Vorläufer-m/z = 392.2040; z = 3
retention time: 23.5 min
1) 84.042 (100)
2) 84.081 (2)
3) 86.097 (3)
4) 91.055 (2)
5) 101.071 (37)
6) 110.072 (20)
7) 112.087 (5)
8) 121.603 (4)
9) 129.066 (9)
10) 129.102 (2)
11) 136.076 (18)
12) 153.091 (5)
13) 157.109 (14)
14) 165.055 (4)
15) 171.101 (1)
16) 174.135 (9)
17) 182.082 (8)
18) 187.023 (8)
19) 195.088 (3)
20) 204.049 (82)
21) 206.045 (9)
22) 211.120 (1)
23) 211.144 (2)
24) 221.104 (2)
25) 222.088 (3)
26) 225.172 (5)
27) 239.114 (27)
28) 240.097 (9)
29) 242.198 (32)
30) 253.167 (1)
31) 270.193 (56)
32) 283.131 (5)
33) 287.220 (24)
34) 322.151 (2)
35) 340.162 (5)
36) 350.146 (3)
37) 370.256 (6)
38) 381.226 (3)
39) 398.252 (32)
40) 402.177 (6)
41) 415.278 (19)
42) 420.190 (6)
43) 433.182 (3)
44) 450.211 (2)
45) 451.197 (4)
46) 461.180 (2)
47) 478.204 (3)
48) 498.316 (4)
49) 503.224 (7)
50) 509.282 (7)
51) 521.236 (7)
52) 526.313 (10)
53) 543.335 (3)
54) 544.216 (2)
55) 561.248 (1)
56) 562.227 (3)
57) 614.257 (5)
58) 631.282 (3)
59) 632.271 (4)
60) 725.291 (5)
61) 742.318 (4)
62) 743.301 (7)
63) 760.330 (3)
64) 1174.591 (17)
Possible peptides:
1. RIQQQTHTY - high
Mods: none; Elemental formula: C50H79N17O16; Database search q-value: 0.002; Residues the ladder does not order: R1-I2
Peak assignments: 182.082 (y1+ +Y) | 283.131 (y2+ +T) | 420.190 (y3+ +H) | 521.236 (y4+ +T) | 270.193 (b2+ +RI) | 398.252 (b3+ +Q) | 526.313 (b4+ +Q) | 402.177 (y3-H2O+) | 503.224 (y4-H2O+) | 631.282 (y5-H2O+) | 632.271 (y5-NH3+) | 760.330 (y6-NH3+) | 253.167 (b2-NH3+) | 381.226 (b3-NH3+) | 509.282 (b4-NH3+) | 242.198 (a2+) | 370.256 (a3+) | 498.316 (a4+) | 322.151 (int(THT-H2O)) | 340.162 (int(THT)) | 86.097 (immonium L/I) | 101.071 (immonium Q) | 110.072 (immonium H) | 112.087 (immonium R-NH3) | 136.076 (immonium Y)

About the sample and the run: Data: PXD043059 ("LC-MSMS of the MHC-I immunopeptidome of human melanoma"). organism=Homo sapiens. Sample preparation did not include digestion with a protease. Acquisition instrument: orbitrap.